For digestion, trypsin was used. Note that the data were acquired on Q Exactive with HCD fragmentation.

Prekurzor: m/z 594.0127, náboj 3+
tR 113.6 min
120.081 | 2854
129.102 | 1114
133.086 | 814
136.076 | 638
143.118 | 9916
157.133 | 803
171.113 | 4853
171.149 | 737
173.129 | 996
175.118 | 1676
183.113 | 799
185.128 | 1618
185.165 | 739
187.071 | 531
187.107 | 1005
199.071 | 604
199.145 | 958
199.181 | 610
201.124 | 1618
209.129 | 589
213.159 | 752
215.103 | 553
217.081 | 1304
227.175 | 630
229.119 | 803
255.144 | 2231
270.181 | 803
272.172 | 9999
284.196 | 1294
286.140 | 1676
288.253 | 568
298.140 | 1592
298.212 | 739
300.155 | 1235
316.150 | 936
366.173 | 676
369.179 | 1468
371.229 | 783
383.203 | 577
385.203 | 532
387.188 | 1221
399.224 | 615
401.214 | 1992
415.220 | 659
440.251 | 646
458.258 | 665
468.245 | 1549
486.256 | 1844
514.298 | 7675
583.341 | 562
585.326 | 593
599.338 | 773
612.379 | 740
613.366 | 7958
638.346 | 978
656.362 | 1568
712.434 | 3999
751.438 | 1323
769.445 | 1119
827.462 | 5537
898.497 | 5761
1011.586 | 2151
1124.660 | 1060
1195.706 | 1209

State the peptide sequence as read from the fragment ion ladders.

A neutral mass of 1779.016 Da follows from the precursor at m/z 594.0127 with charge 3+.

Stepping through the y ions from the C-terminus, beginning from water plus a proton (19.018):
y1 175.118: +156.100 = R
y2 272.172: +97.054 = P
y3 401.214: +129.042 = possibly E
y4 514.298: +113.084 = L/I
y5 613.366: +99.068 = V
y6 712.434: +99.068 = V
y7 827.462: +115.028 = D
y8 898.497: +71.035 = A
y9 1011.586: +113.089 = L/I
y10 1124.660: +113.074 = L/I
y11 1195.706: +71.046 = A
The last y ion falls 584.32 short of MH+, which corresponds to a gap of unknown composition

b ions: N-terminus first, starting mass one proton (1.007):
b2 171.113: +170.106 = tentatively A + V, or G + L/I, order unknown
b3 286.140: +115.027 = D
b4 387.188: +101.048 = T
b5 486.256: +99.068 = V
b6 585.326: +99.070 = V
b7 656.362: +71.036 = A
b8 769.445: +113.083 = L/I

Result: [170.106]DTVVALLADVVL[129.042]PR, incomplete where a mass is shown. Leu and Ile weigh the same, so both are written L.

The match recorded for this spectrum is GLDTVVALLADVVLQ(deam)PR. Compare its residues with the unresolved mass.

The gap of 170.106 is GL, calculated 170.106.
The gap of 129.042 is Q(deam), calculated 129.043.
Peptide mass: 1779.014 Da (calculated).

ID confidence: secure
Annotation: 272.172 = y2; 143.118 = a2; 613.366 = y5; 514.298 = y4; 898.497 = y8; 827.462 = y7; 171.113 = b2; 712.434 = y6; 255.144 = y2-NH3; 1011.586 = y9; 401.214 = y3; 486.256 = b5; 175.118 = y1; 286.140 = b3; 185.128 = AL internal; 201.124 = TV internal; 298.140 = DTV-H2O internal; 656.362 = b7; 468.245 = b5-H2O; 369.179 = b4-H2O; 751.438 = b8-H2O; 217.081 = DT internal; 284.196 = VAL internal; 300.155 = LAD internal; 387.188 = b4; 1195.706 = y11; 769.445 = b8; 1124.660 = y10; 187.107 = DV-CO internal; 173.129 = TV-CO internal; 638.346 = b7-H2O; 199.145 = VV internal; 316.150 = DTV internal; 157.133 = AL-CO internal; 229.119 = LD internal; 270.181 = VVA internal; 183.113 = TV-H2O internal; 371.229 = TVVA internal; 213.159 = VL internal; 185.165 = VL-CO internal; 298.212 = ALL internal; 171.149 = VV-CO internal; 458.258 = a5; 415.220 = DTVV internal; 227.175 = LL internal; 399.224 = LADV internal; 199.181 = LL-CO internal; 199.071 = DT-H2O internal; 585.326 = b6; 383.203 = y3-H2O; 215.103 = DV internal; 187.071 = AD internal